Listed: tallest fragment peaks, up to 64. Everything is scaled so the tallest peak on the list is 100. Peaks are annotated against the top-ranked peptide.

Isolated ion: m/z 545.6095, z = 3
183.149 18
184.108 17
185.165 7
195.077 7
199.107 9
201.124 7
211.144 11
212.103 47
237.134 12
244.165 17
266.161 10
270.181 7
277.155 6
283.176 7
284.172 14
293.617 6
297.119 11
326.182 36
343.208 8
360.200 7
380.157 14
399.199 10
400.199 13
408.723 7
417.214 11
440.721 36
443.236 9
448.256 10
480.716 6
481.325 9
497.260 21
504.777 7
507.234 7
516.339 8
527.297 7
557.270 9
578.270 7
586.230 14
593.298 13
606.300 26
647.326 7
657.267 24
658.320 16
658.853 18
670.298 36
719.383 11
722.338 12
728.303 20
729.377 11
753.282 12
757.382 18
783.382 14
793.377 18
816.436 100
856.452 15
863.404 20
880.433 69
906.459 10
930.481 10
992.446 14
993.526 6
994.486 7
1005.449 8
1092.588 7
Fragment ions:
- 399.199: y3+
- 497.260: y9++
- 557.270: y5+
- 658.320: y6+
- 658.853: y12-NH3++
- 757.382: y7+
- 856.452: y8+
- 993.526: y9+
- 1092.588: y10+
Top hit: DGEQIVHVVTSAHDK 0.90
Mods: none; Molecular formula: C69H111N21O25; Calculated monoisotopic mass: 1633.8060 Da; Error: +0.4 ppm; Bond coverage: 7 of 14; Protein match: Alanine--tRNA ligase (alaS, Q8KG04); Protein positions: 520-534; Order not fixed by the main ion series: D1-I5, S11-A12, H13-K15
Apparently also in the isolation window: THEAM(ox)AALAETM(ox)TPK (3+, m/z 545.26): y2+ 244.165, b5+ 586.230, y5+ 593.298, b6+ 657.267, y6+ 722.338, b7+ 728.303, y7+ 793.377, y8+ 906.459

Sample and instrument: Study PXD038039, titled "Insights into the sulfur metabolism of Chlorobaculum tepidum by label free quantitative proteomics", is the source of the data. This sample is of Chlorobaculum tepidum TLS origin. The protein sample was treated with trypsin for digestion. Ions fragmented via HCD.